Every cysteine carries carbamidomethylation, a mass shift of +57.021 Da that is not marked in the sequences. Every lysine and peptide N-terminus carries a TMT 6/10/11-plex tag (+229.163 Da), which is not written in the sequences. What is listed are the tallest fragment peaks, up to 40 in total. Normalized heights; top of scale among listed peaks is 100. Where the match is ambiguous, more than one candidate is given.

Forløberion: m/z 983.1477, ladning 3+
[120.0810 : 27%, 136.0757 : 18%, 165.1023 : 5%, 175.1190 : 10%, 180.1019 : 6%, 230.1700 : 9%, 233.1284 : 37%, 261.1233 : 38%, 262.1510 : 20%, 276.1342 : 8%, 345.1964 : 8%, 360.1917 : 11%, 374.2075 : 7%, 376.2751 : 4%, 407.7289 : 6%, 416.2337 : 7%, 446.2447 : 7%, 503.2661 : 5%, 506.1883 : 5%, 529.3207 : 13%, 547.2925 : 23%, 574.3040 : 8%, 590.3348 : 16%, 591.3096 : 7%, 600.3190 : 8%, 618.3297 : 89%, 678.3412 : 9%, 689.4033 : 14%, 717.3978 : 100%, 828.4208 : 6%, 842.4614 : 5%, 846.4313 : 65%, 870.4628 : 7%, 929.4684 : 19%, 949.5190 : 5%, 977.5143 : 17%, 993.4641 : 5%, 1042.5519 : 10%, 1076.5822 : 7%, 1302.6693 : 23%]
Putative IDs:
1. DTTAVPYVFQDDPYLM[Oxidation]PASSLESR	0.99
Chemical formula: C128[13C]4H200N29[15N]O44S
Calculated monoisotopic mass: 2946.4160 Da
Mass error: +1.8 ppm
Explained intensity: 90%
Source protein: Small ribosomal subunit protein mS39 (PTCD3, Q96EY7)
Organism: Homo sapiens
Neutral mass: 2946.421 Da
Assigned peaks:
m/z 175.12: y1+ +R
m/z 262.15: y2+ +S
m/z 591.31: y5+ +SLE
m/z 678.34: y6+ +S
m/z 846.43: y8+ +PA
m/z 993.46: y9+ +M[Oxidation]
m/z 345.20: b1+ +D
m/z 446.24: b2+ +T
m/z 547.29: b3+ +T
m/z 618.33: b4+ +A
m/z 717.40: b5+ +V
m/z 977.51: b7+ +PY
m/z 1076.58: b8+ +V
m/z 828.42: y8-H2O+
m/z 929.47: y9-CH4SO+
m/z 1042.55: y10-CH4SO+
m/z 1302.67: y12-CH4SO+
m/z 600.32: b4-H2O+
m/z 590.33: a4+
m/z 689.40: a5+
m/z 949.52: a7+
m/z 233.13: int. PY-CO
m/z 261.12: int. PY
m/z 276.13: int. FQ
m/z 360.19: int. VPY
m/z 374.21: int. PYL
m/z 506.19: int. FQDD
m/z 120.08: immonium F
m/z 136.08: immonium Y
m/z 230.17: intact tag

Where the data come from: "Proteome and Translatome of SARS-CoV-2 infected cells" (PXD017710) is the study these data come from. organism=Homo sapiens. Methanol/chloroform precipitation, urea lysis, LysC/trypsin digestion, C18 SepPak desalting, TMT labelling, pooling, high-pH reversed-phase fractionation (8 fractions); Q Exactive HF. The sample: run type: fraction series; material: cells; fraction: 3. The digesting enzyme was trypsin. Fragmentation: HCD; instrument: Q Exactive HF.